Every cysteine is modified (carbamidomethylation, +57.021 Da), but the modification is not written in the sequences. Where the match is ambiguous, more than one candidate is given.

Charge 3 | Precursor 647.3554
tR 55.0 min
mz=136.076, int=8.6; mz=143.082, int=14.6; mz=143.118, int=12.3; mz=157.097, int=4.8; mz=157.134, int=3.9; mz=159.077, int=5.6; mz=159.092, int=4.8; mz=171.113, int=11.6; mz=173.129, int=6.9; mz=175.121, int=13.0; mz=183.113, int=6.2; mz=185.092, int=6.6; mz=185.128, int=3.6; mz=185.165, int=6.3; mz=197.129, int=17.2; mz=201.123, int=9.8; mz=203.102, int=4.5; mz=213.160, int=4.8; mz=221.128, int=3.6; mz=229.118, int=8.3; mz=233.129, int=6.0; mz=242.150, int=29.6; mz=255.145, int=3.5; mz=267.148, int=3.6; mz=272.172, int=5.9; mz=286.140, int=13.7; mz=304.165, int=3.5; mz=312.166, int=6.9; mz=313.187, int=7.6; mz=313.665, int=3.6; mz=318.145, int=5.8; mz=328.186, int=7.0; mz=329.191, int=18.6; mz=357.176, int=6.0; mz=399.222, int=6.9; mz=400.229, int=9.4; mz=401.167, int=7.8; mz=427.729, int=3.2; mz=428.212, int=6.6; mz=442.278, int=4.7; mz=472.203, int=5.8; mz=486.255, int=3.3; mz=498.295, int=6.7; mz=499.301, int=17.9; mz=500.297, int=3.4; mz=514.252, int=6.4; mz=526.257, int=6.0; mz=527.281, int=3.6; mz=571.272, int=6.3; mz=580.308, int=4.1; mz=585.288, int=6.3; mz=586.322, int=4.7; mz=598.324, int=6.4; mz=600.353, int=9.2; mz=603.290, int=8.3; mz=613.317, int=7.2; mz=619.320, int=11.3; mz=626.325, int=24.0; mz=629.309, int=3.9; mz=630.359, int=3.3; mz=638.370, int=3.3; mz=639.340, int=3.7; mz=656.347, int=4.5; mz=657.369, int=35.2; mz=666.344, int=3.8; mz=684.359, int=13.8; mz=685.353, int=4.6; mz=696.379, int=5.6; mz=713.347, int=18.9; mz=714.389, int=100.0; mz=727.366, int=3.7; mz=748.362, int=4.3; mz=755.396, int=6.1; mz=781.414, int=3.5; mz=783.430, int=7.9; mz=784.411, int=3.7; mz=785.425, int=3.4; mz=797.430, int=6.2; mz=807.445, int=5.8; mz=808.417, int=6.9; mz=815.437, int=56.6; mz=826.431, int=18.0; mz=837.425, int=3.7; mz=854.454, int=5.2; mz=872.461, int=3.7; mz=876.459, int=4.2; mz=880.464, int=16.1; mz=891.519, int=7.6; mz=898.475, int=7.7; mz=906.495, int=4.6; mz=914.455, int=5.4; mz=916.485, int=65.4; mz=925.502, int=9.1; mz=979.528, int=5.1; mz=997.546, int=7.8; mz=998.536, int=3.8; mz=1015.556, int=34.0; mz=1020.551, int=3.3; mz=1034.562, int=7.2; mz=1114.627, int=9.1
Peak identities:
y1 175.121
y2 272.172
y3 329.191
y4 442.278
y5 499.301
y6 600.353
y7 657.369
y8 714.389
y9 815.437
y10 916.485
y11 1015.556
y12 1114.627
b2 143.082
b3 242.150
b4 313.187
b5 428.212
b7 598.324
b8 713.347
b9 826.431
b10 925.502
y2-NH3 255.145
y3-NH3 312.166
y8-H2O 696.379
y9-H2O 797.430
y9-H2O^2 399.222
y10-H2O 898.475
y11-H2O 997.546
y11-NH3 998.536
b7-H2O 580.308
b9-H2O 808.417
a8 685.353
internal AV-CO 143.118
internal TG 159.077
internal AV 171.113
internal VT-CO 173.129
internal VT-H2O 183.113
internal TT-H2O 185.092
internal LV-CO 185.165
internal VT 201.123
internal TT 203.102
internal LV 213.160
internal ID 229.118
internal VAD 286.140
internal DLV 328.186
internal AVAD 357.176
internal DGID 401.167
Ranked matches:
#1 AAVADGIDLVVTTGGTGLGPR (secure, 99%)
Modified residues: none | Theoretical neutral mass: 1939.0375 Da | Precursor mass error: +3.6 ppm | Matched intensity: 67% | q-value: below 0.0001 | Species: Frankia alni

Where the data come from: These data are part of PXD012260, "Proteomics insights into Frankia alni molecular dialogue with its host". The biological material was derived from Frankia alni ACN14a. Experimental condition: strain: ACN14a. For digestion, trypsin was used. Spectra from Q Exactive.